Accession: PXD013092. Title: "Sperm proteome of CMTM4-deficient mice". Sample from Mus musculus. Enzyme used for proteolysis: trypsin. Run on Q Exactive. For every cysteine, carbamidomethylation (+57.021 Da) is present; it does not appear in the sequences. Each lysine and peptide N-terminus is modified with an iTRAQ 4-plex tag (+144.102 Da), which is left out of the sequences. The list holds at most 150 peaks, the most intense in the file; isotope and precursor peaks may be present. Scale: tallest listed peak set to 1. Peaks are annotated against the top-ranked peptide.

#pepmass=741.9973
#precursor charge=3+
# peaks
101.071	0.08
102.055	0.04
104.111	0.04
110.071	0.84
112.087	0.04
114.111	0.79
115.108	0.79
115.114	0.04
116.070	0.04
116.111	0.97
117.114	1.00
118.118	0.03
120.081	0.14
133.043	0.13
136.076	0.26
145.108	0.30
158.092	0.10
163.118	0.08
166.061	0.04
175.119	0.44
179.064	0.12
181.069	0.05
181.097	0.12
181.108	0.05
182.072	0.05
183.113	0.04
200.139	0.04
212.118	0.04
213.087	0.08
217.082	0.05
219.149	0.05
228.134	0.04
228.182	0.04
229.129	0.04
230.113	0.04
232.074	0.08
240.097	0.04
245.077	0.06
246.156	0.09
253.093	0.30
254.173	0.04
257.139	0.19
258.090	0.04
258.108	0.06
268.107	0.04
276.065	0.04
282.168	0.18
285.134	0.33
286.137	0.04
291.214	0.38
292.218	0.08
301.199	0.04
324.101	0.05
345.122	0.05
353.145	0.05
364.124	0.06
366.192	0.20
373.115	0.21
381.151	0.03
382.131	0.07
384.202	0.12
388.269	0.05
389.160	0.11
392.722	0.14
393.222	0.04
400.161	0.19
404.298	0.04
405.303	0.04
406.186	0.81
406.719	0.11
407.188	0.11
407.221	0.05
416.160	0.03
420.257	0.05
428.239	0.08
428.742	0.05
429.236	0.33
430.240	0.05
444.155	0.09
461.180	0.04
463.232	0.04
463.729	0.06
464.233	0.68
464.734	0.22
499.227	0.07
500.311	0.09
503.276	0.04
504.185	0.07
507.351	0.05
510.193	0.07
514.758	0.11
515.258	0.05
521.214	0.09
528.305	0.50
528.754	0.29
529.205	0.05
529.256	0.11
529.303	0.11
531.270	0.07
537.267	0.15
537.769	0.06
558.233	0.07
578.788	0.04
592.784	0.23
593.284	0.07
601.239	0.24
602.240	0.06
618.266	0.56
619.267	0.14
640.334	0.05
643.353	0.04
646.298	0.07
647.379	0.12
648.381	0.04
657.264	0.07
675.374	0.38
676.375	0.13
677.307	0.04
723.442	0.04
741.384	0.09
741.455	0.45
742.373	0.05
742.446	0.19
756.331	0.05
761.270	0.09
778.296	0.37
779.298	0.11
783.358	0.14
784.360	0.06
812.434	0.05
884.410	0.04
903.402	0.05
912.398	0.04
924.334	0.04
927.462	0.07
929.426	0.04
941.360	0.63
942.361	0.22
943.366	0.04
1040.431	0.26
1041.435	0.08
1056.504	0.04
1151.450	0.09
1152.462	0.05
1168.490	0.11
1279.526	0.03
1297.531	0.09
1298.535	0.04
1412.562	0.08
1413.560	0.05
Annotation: y1 (175.119); y2 (246.156); y3 (406.186); y4 (521.214); y5 (618.266); y6 (778.296); y7 (941.360); y8 (1040.431); y9 (1168.490); y10 (1297.531); y11 (1412.562); b1 (282.168); b2 (429.236); b3 (528.305); b4 (675.374); b5 (812.434); b5++ (406.719); b6 (927.462); b6++ (464.233); b7 (1056.504); b7++ (528.754); b8++ (592.784); y1-NH3 (158.092); y2-NH3 (229.129); y3-NH3 (389.160); y4-NH3 (504.185); y5-NH3 (601.239); y6-NH3 (761.270); y7-NH3 (924.334); y10-H2O (1279.526); a1 (254.173); a3 (500.311); a4 (647.379); int. QV-CO (200.139); int. PD (213.087); int. DE-CO (217.082); int. QV (228.134); int. EQ-CO (230.113); int. CA (232.074); int. EQ-H2O (240.097); int. DE (245.077); int. HD (253.093); int. FH-CO (257.139); int. CP (258.090); int. EQ (258.108); int. DC (276.065); int. FH (285.134); int. YC (324.101); int. CPD (373.115); int. VFH (384.202); int. FHD (400.161); int. PDCA (444.155); int. VFHD (499.227); int. HDEQ (510.193); int. FHDE (529.205); int. FVFH (531.270); imm. Q (101.071); imm. E (102.055); imm. H (110.071); imm. R-NH3 (112.087); imm. F (120.081); imm. C(cam) (133.043); imm. Y (136.076); intact tag (145.108); reporter (114.111); reporter (115.108); reporter (115.114); reporter (116.111); reporter (117.114); reporter 13C (118.118); int. FH 13C (286.137); y3 13C (407.188); b5++ 13C (407.221); b2 13C (430.240); b6++ 13C (464.734); b7++ 13C (529.256); b8++ 13C (593.284); y5-NH3 13C (602.240); y5 13C (619.267); a4 13C (648.381); b4 13C (676.375); y6 13C (779.298); y7 13C (942.361); y7 13C2 (943.366); y8 13C (1041.435); y10 13C (1298.535); y11 13C (1413.560)
Top hit: HFVFHDEQVYCPDCAR, 99%
Modifications: only the fixed ones
Elemental formula: C95[13C]3H138N27[15N]O28S2
Intensity explained: 78%
Cleavages seen: 15 of 15
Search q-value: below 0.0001
Protein match: Four and a half LIM domains 4 (Fhl4, Q8CDC8)
Protein positions: 262-277
Measured neutral mass: 2222.970 Da